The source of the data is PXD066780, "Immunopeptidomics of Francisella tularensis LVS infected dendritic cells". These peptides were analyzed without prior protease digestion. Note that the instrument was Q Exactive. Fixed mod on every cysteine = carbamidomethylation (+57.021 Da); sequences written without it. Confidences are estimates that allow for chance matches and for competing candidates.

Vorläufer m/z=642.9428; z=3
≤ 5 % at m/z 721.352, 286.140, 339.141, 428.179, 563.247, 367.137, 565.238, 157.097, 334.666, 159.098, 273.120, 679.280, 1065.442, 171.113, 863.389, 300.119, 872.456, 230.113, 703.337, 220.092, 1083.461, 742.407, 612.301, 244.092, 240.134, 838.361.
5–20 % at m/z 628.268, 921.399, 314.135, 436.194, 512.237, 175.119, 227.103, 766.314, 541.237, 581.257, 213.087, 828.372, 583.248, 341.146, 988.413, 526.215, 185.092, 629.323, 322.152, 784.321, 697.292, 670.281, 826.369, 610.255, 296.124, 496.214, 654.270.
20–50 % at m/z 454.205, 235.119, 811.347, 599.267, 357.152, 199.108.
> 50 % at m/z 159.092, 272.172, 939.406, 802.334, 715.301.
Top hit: TPSPESPDQWSSSSPHSN
Estimated probability: 99%
Molecular formula: C80H115N23O33
Error: +2.0 ppm
Explained intensity: 76%
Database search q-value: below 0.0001
Species: Mus musculus
Neutral mass: 1925.807 Da
Order taken from the database: T1-P2, P4-E5, P7-D8, S17-N18
Ions assigned: 157.097 int(PS-28) | 159.092 immonium W | 171.113 a2 | 185.092 int(PS) | 199.108 b2 | 213.087 int(PD) | 220.092 y2 | 227.103 int(PE) | 235.119 int(PH) | 244.092 int(DQ) | 286.140 b3 | 296.124 int(SPE-18) | 300.119 int(SPD) | 314.135 int(SPE) | 322.152 int(SPH) | 339.141 y3-18 | 341.146 int(PDQ) | 357.152 y3 | 428.179 int(SPDQ) | 436.194 y4-18 | 454.205 y4 | 512.237 b5 | 526.215 int(PESPD) | 541.237 y5 | 581.257 b6-18 | 599.267 b6 | 610.255 y6-18 | 628.268 y6 | 654.270 int(PESPDQ) | 697.292 y7-18 | 715.301 y7 | 784.321 y8-18 | 802.334 y8 | 811.347 b8 | 921.399 b9-18 | 939.406 b9 | 988.413 y9